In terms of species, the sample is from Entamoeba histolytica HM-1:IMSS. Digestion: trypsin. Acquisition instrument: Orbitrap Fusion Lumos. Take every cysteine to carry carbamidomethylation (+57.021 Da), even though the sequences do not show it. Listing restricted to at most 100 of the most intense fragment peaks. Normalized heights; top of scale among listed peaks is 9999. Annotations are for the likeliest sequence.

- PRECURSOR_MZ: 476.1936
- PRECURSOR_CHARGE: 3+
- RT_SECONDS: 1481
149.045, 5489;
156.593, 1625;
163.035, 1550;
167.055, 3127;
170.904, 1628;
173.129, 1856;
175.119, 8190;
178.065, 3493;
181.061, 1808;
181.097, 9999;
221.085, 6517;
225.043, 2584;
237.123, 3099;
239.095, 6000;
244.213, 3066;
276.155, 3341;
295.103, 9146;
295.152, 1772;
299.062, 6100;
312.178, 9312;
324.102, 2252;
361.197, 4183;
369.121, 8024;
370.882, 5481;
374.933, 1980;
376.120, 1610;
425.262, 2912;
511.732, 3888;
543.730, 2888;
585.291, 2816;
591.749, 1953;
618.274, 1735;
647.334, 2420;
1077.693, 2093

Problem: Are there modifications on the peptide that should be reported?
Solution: Yes, it carries oxidation on M5.

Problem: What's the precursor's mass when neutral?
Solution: Taking the proton mass 1.00728 off the m/z and then multiplying by 3 gives 1425.559 Da.

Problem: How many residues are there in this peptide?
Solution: 10 amino acid residues.

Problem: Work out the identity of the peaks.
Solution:
m/z 175.119: y1 +R
m/z 312.178: y2 +H
m/z 156.593: y2^2
m/z 425.262: y3 +I
m/z 585.291: y4 +C
m/z 324.102: b2 +YC
m/z 295.152: y2-NH3
m/z 543.730: y8-NH3^2

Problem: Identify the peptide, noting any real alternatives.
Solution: YCQEM[+15.9949]NCIHR
Est. probability: 99%

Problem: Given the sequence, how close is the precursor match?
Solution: The theoretical value, m/z 476.1935, yields a relative error of +0.1 ppm.

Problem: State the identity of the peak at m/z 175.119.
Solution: Identity of m/z 175.119: y1 - the last residue (R), charge 1+.